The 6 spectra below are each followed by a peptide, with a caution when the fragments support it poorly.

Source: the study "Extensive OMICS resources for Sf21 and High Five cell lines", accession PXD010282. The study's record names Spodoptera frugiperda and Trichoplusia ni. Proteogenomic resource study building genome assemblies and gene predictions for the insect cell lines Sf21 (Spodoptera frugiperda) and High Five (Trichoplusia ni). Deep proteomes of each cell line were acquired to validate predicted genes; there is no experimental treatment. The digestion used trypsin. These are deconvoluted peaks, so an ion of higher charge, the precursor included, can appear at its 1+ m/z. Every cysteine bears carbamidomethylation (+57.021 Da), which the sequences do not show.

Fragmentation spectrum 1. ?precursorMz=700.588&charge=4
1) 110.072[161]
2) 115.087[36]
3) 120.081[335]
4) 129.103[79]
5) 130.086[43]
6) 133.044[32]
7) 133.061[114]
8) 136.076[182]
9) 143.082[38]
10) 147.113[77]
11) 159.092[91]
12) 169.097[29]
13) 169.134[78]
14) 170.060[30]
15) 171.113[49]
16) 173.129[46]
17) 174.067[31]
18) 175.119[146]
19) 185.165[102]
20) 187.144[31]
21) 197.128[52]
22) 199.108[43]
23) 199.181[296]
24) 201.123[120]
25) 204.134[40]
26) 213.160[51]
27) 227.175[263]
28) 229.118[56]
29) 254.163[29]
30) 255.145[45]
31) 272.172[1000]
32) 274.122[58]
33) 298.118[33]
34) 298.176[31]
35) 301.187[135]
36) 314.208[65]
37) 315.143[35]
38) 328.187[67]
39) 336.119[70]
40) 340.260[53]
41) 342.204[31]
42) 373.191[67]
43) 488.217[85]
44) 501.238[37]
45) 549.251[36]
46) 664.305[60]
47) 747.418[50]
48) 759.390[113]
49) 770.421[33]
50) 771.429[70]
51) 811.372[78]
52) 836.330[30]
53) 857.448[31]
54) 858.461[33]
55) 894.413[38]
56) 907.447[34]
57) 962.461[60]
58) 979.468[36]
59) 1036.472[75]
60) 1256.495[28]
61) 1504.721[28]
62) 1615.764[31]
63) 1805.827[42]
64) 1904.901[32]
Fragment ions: 175.119 -> y1, 272.172 -> y2, 501.238 -> y4, 664.305 -> y5, 811.372 -> y6, 227.175 -> b2, 340.260 -> b3, 254.163 -> y2-H2O, 255.145 -> y2-NH3, 894.413 -> y7-CH4SO, 199.181 -> a2, 185.165 -> internal IV-CO, 213.160 -> internal IV, 328.187 -> internal IVD, 110.072 -> imm H, 120.081 -> imm F, 136.076 -> imm Y, 159.092 -> imm W
Best hit: ILIVDWDVHHGQATQQM[Oxidation]FYNDPR
Certainty: probable
Modified residues: oxidation on M17
Bond coverage: 7 of 22
Order not shown by the fragments: V4-M17, N20-D21

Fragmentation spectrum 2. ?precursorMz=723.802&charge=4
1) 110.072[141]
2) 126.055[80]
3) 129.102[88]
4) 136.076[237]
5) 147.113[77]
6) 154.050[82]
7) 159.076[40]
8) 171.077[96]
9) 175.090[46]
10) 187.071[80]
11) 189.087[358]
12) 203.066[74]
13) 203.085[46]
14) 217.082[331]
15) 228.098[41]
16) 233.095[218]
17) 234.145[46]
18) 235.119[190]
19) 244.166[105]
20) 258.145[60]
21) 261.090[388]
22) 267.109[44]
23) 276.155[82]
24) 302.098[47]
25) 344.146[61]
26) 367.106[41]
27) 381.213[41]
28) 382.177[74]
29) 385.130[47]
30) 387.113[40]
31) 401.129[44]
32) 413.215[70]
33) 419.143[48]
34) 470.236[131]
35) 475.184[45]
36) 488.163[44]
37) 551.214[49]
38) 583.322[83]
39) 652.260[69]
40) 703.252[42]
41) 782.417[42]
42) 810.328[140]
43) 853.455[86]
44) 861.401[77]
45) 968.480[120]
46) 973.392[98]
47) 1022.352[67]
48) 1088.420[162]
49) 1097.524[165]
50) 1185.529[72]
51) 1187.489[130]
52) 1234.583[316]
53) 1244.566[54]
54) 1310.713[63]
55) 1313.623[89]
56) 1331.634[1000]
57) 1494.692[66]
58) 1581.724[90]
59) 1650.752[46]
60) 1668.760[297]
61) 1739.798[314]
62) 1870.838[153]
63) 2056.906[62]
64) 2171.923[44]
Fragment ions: 147.113 -> y1, 276.155 -> y2, 413.215 -> y3, 470.236 -> y4, 583.322 -> y5, 782.417 -> y7, 853.455 -> y8, 968.480 -> y9, 1097.524 -> y10, 1234.583 -> y11, 1331.634 -> y12, 1494.692 -> y13, 1581.724 -> y14, 1668.760 -> y15, 1739.798 -> y16, 1870.838 -> y17, 2056.906 -> y19, 2171.923 -> y20, 217.082 -> b2, 419.143 -> b4, 1022.352 -> b10, 129.102 -> y1-H2O, 258.145 -> y2-H2O, 1313.623 -> y12-H2O, 1650.752 -> y15-H2O, 861.401 -> y16-H2O^2+, 401.129 -> b4-H2O, 488.163 -> b5-H2O, 703.252 -> b7-H2O, 189.087 -> a2, 159.076 -> internal AS, 175.090 -> internal MA-CO, 187.071 -> internal GE, 203.066 -> internal SD, 203.085 -> internal MA, 233.095 -> internal EM-CO, 235.119 -> internal PH, 261.090 -> internal EM, 267.109 -> internal HE, 302.098 -> internal DGE, 110.072 -> imm H, 136.076 -> imm Y
Best hit: SESDSNTDGEMASSYPHEDAAQLGHEK
Certainty: confident
Modified residues: none
Bond coverage: 20 of 26
Order not shown by the fragments: S1-E2, S3-D4, S5-T7, G9-E10, A21-Q22

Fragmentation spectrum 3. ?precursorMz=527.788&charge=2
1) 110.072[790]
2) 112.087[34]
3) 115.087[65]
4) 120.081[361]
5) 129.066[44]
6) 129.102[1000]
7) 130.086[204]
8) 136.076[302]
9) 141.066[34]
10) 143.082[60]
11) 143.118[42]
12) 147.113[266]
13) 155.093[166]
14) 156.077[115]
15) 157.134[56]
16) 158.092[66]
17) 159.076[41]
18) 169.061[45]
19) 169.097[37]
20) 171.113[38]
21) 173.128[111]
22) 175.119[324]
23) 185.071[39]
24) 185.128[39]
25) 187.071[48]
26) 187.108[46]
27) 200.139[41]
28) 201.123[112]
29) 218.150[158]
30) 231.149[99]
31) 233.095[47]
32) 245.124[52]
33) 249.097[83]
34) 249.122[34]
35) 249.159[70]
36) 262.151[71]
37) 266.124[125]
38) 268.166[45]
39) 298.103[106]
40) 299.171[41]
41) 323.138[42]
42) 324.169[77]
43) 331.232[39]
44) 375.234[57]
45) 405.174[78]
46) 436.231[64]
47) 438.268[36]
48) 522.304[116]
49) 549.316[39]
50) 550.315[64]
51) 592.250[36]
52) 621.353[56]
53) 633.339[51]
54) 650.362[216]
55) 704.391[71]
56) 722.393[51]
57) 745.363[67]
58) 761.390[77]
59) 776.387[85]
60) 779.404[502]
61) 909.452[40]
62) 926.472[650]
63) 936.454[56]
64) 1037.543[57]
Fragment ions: 175.119 -> y1, 262.151 -> y2, 375.234 -> y3, 522.304 -> y4, 650.362 -> y5, 779.404 -> y6, 926.472 -> y7, 158.092 -> y1-NH3, 245.124 -> y2-NH3, 633.339 -> y5-NH3, 761.390 -> y6-H2O, 909.452 -> y7-NH3, 405.174 -> internal FEQ, 112.087 -> imm R-NH3, 120.081 -> imm F
Best hit: KFEQFLSR
Certainty: confident
Modified residues: none
Bond coverage: 7 of 7
Order not shown by the fragments: none

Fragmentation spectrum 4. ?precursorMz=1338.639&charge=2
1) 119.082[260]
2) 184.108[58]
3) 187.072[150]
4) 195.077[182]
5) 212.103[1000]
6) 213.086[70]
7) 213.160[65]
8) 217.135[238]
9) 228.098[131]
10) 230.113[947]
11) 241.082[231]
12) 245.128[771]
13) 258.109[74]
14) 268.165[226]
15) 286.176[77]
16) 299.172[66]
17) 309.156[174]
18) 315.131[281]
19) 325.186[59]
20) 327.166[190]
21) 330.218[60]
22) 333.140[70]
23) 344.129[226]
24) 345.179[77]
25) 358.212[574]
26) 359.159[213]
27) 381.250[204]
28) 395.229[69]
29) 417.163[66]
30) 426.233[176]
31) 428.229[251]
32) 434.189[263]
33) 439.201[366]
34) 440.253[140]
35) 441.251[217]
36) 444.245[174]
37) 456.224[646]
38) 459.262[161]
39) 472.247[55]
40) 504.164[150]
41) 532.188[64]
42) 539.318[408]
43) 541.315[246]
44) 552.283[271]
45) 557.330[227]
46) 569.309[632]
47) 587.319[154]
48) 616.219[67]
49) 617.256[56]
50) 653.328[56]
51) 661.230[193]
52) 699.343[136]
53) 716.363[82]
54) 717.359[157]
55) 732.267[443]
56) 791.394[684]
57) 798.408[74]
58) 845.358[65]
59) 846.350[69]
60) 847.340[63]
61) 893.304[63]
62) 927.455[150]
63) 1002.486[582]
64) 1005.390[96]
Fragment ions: 333.140 -> y3, 434.189 -> y4, 791.394 -> y7, 1002.486 -> y9, 345.179 -> b4, 444.245 -> b5, 557.330 -> b6, 187.072 -> y2-H2O, 315.131 -> y3-H2O, 417.163 -> y4-NH3, 228.098 -> b3-H2O, 327.166 -> b4-H2O, 426.233 -> b5-H2O, 539.318 -> b6-H2O, 268.165 -> internal SVV-H2O, 286.176 -> internal SVV, 309.156 -> internal PNP, 325.186 -> internal IPN, 344.129 -> internal PMD, 358.212 -> internal PFI, 359.159 -> internal TQE, 456.224 -> internal PNPF, 459.262 -> internal PFIT, 532.188 -> internal PMDGM, 569.309 -> internal PNPFI, 587.319 -> internal PFITQ, 661.230 -> internal PMDGME, 716.363 -> internal PFITQE
Best hit: GTSVVLICPMDGMEAIPNPFITQEG
Certainty: probable
Modified residues: only the fixed ones
Bond coverage: 7 of 24
Order not shown by the fragments: G1-V4, I7-I16, P17-N18, P19-I21, Q23-G25

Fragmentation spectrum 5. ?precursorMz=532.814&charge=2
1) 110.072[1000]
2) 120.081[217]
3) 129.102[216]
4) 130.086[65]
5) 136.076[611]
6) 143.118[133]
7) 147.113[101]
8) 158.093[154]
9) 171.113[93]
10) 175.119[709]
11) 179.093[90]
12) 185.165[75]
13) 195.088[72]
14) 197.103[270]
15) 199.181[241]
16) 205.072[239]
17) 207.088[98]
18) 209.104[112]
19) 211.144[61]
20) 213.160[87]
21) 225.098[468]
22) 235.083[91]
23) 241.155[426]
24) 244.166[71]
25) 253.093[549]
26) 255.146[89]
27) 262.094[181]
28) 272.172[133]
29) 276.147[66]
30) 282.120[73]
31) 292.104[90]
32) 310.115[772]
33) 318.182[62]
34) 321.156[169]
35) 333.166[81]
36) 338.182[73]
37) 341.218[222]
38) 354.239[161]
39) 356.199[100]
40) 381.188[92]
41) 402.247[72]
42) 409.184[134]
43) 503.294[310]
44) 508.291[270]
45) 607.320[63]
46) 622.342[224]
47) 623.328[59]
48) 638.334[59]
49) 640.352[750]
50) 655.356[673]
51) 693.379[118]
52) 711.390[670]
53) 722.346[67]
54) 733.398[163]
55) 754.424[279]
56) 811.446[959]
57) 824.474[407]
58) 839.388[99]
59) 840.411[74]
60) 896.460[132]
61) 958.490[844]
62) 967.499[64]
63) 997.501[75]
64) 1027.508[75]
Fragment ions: none made
Best hit: unidentified

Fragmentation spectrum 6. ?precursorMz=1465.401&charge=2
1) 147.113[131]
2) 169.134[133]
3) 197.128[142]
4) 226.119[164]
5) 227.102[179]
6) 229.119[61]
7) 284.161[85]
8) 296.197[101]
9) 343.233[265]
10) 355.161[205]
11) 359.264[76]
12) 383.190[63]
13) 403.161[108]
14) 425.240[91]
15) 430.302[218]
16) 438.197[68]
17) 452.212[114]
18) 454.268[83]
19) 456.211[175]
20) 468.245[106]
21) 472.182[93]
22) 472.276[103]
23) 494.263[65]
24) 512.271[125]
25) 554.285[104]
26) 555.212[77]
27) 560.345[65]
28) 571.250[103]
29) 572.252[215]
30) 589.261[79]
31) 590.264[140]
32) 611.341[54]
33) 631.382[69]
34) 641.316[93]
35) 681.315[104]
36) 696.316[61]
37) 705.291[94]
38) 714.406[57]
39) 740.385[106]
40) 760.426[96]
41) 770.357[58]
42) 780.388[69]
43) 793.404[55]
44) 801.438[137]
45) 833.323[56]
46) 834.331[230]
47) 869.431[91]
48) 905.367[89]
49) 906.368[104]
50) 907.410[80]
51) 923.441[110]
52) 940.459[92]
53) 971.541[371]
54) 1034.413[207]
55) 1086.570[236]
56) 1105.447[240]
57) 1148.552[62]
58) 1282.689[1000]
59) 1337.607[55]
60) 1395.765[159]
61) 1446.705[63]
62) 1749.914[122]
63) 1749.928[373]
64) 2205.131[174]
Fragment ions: none made
Best hit: no confident match